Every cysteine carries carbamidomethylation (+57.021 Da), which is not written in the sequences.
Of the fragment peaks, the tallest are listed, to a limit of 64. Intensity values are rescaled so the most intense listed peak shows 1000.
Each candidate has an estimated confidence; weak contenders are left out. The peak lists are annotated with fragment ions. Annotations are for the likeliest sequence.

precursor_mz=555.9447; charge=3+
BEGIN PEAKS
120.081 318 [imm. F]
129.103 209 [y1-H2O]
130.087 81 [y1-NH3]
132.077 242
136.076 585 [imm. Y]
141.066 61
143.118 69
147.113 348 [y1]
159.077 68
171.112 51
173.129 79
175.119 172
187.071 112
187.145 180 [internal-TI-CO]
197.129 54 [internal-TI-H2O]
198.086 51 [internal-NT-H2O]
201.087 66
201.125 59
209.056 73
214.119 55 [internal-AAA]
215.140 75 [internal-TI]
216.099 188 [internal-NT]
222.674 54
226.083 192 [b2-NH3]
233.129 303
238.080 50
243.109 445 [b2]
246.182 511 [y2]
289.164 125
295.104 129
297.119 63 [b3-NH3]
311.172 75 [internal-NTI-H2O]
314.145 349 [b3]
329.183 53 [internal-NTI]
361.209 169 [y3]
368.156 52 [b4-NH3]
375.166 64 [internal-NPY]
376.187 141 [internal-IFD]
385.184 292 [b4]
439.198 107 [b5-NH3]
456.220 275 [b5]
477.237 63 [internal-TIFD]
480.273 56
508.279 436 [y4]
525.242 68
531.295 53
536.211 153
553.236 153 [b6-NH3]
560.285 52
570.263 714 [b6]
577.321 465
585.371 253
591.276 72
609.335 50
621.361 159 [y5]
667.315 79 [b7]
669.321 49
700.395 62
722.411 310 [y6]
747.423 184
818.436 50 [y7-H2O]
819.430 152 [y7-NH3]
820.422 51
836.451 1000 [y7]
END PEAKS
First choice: NQAAANPYNTIFDVK
Probability correct: 0.99
Modified residues: none
Intensity explained: 71%
Order taken from the database: N1-Q2

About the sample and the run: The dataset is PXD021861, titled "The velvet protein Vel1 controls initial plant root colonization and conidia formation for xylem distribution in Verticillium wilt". The sample was taken from Verticillium dahliae JR2. Sample conditions: strain: JR2; material: mycelium; medium: potato dextrose medium; time: 72 h growth; extract: GFP-Trap affinity pull-down. The protease used was trypsin. Acquisition was done on Q Exactive HF. Note that fragments of known charge are reported as if singly charged.